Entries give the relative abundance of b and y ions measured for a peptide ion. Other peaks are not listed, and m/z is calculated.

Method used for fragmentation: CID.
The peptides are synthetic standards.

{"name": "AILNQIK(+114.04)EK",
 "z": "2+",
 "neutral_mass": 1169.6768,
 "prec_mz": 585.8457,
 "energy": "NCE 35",
 "data": [[185.128, 80, "b2"], [276.155, 70, "y2"], [298.213, 70, "b3"], [412.255, 40, "b4"], [437.243, 70, "y6++"], [493.785, 999, "y7++"], [512.793, 10, "b8++"], [518.293, 270, "y3"], [540.314, 100, "b5"], [550.327, 30, "y8++"], [631.377, 230, "y4"], [653.398, 70, "b6"], [759.436, 180, "y5"], [873.479, 370, "y6"], [895.536, 90, "b7"], [986.563, 230, "y7"], [1024.579, 110, "b8"]]}

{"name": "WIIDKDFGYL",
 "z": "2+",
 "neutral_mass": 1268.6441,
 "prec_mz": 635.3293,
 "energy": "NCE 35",
 "data": [[295.165, 50, "y2"], [300.171, 350, "b2"], [352.187, 30, "y3"], [413.255, 60, "b3"], [485.748, 10, "y8++"], [499.255, 30, "y4"], [528.282, 40, "b4"], [569.782, 300, "b9++"], [656.377, 30, "b5"], [742.377, 50, "y6"], [771.404, 40, "b6"], [857.404, 220, "y7"], [918.472, 60, "b7"], [970.488, 999, "y8"], [975.493, 80, "b8"], [1083.572, 30, "y9"], [1138.557, 110, "b9"]]}

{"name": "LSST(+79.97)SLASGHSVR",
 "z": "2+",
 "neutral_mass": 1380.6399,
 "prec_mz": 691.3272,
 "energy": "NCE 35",
 "data": [[274.187, 20, "y2"], [361.219, 60, "y3"], [457.246, 20, "y9++"], [469.169, 10, "b4"], [498.278, 100, "y4"], [511.221, 20, "b10++"], [547.753, 20, "y10++"], [554.737, 20, "b11++"], [555.300, 120, "y5"], [556.201, 50, "b5"], [591.269, 70, "y11++"], [634.785, 80, "y12++"], [642.332, 999, "y6"], [669.286, 30, "b6"], [713.369, 310, "y7"], [826.453, 90, "y8"], [827.355, 40, "b8"], [913.485, 130, "y9"], [1021.435, 30, "b10"], [1207.535, 10, "b12"]]}

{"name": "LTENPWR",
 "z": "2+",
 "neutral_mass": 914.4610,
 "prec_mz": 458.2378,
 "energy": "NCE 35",
 "data": [[175.119, 160, "y1"], [215.139, 310, "b2"], [344.182, 40, "b3"], [351.172, 50, "y5++"], [361.198, 30, "y2"], [401.696, 50, "y6++"], [555.277, 10, "b5"], [572.294, 340, "y4"], [701.337, 999, "y5"], [741.357, 20, "b6"], [802.384, 150, "y6"]]}

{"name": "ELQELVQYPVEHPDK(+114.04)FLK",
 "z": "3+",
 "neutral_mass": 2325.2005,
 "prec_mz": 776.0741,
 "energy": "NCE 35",
 "data": [[325.205, 20, "y4++"], [371.193, 60, "b3"], [500.235, 60, "b4"], [564.296, 10, "y8++"], [613.319, 120, "b5"], [613.830, 50, "y9++"], [649.403, 30, "y4"], [662.356, 539, "y10++"], [712.388, 130, "b6"], [733.370, 40, "b12++"], [743.888, 999, "y11++"], [764.430, 180, "y5"], [807.917, 430, "y12++"], [839.410, 30, "b14++"], [840.446, 100, "b7"], [857.452, 799, "y13++"], [861.483, 40, "y6"], [913.994, 559, "y14++"], [978.515, 240, "y15++"], [998.542, 20, "y7"], [1003.509, 40, "b8"], [1034.013, 50, "b16++"], [1042.544, 220, "y16++"], [1100.562, 40, "b9"], [1323.706, 20, "y10"]]}

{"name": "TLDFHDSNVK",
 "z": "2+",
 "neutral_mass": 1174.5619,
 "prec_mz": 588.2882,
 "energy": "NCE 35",
 "data": [[215.139, 90, "b2"], [246.181, 30, "y2"], [330.166, 260, "b3"], [350.175, 140, "y6++"], [360.224, 20, "y3"], [365.164, 20, "b6++"], [423.709, 290, "y7++"], [447.256, 250, "y4"], [477.234, 40, "b4"], [481.222, 999, "y8++"], [515.235, 50, "b9++"], [537.764, 180, "y9++"], [562.283, 360, "y5"], [614.293, 110, "b5"], [699.342, 450, "y6"], [729.320, 210, "b6"], [816.352, 50, "b7"], [846.410, 260, "y7"], [930.395, 60, "b8"], [961.437, 529, "y8"], [1029.464, 180, "b9"]]}

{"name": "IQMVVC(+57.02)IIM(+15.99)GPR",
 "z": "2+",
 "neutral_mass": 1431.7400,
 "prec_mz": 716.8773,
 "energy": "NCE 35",
 "data": [[242.150, 250, "b2"], [272.172, 50, "y2"], [329.193, 450, "y3"], [373.190, 230, "b3"], [431.717, 10, "y7++"], [472.259, 290, "b4"], [476.229, 310, "y4"], [481.252, 50, "y8++"], [530.786, 40, "y9++"], [571.327, 270, "b5"], [589.313, 390, "y5"], [596.306, 130, "y10++"], [660.335, 150, "y11++"], [702.397, 230, "y6"], [731.358, 70, "b6"], [844.442, 230, "b7"], [862.427, 999, "y7"], [957.526, 190, "b8"], [961.496, 999, "y8"], [1060.564, 350, "y9"], [1104.561, 539, "b9"], [1161.583, 50, "b10"], [1191.605, 709, "y10"], [1258.636, 90, "b11"]]}

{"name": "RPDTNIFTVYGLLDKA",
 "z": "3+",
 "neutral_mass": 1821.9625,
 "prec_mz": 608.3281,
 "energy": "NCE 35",
 "data": [[333.177, 33, "y3"], [349.185, 33, "b6++"], [422.719, 83, "b7++"], [446.261, 50, "y4"], [470.236, 17, "b4"], [473.243, 100, "b8++"], [490.277, 17, "y9++"], [522.777, 183, "b9++"], [559.345, 67, "y5"], [563.811, 50, "y10++"], [584.279, 50, "b5"], [616.366, 117, "y6"], [632.820, 133, "b11++"], [689.362, 183, "b12++"], [697.363, 83, "b6"], [745.904, 350, "b13++"], [779.430, 150, "y7"], [803.417, 433, "b14++"], [844.431, 33, "b7"], [867.465, 999, "b15++"], [945.479, 33, "b8"], [979.546, 17, "y9"], [1044.547, 50, "b9"]]}

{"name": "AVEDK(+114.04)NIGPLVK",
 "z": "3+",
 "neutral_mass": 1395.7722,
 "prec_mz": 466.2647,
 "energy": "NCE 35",
 "data": [[147.113, 20, "y1"], [171.113, 160, "b2"], [228.663, 30, "y4++"], [246.181, 20, "y2"], [257.173, 30, "y5++"], [300.155, 30, "b3"], [313.715, 30, "y6++"], [329.164, 40, "b5++"], [359.265, 10, "y3"], [370.737, 50, "y7++"], [386.185, 50, "b6++"], [415.182, 60, "b4"], [442.727, 280, "b7++"], [456.318, 190, "y4"], [491.806, 90, "y8++"], [513.340, 999, "y5"], [549.319, 110, "y9++"], [576.306, 20, "b10++"], [613.841, 899, "y10++"], [626.424, 150, "y6"], [657.320, 50, "b5"], [663.375, 30, "y11++"], [740.466, 30, "y7"], [771.363, 80, "b6"]]}

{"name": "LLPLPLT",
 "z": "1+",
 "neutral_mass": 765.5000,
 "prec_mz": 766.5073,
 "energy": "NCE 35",
 "data": [[324.228, 40, "b3"], [330.202, 380, "y3"], [437.312, 90, "b4"], [534.365, 20, "b5"], [540.339, 999, "y5"], [647.449, 100, "b6"], [653.423, 10, "y6"]]}

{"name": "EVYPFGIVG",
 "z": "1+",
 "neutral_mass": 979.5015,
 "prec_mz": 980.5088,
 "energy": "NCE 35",
 "data": [[589.334, 679, "y6"], [636.303, 20, "b5"], [693.324, 80, "b6"], [752.398, 340, "y7"], [806.408, 979, "b7"], [905.477, 999, "b8"]]}

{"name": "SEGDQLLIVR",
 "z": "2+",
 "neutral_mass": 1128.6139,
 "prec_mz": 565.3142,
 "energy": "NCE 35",
 "data": [[175.119, 120, "y1"], [217.082, 250, "b2"], [274.103, 440, "b3"], [371.253, 30, "y6++"], [387.271, 809, "y3"], [389.130, 110, "b4"], [428.766, 20, "y7++"], [457.277, 50, "y8++"], [500.355, 549, "y4"], [517.189, 100, "b5"], [521.798, 90, "y9++"], [613.440, 330, "y5"], [630.273, 170, "b6"], [741.498, 200, "y6"], [743.357, 330, "b7"], [856.525, 320, "y7"], [913.547, 999, "y8"], [955.509, 190, "b9"]]}

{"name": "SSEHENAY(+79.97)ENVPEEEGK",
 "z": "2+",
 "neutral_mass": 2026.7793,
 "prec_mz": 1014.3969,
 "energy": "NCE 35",
 "data": [[333.177, 10, "y3"], [441.173, 20, "b4"], [462.219, 60, "y4"], [570.215, 70, "b5"], [591.262, 20, "y5"], [670.743, 110, "b11++"], [684.258, 60, "b6"], [688.315, 999, "y6"], [755.295, 60, "b7"], [787.383, 50, "y7"], [862.844, 130, "y14++"], [901.426, 80, "y8"], [912.833, 40, "b15++"], [927.365, 40, "y15++"], [941.344, 30, "b16++"], [970.881, 60, "y16++"], [998.325, 120, "b8"], [1030.469, 60, "y9"], [1127.368, 60, "b9"], [1241.411, 60, "b10"], [1273.498, 70, "y10"], [1340.479, 929, "b11"], [1344.536, 80, "y11"], [1437.532, 10, "b12"], [1458.578, 90, "y12"], [1566.574, 60, "b13"], [1587.621, 10, "y13"], [1695.617, 20, "b14"], [1824.660, 30, "b15"]]}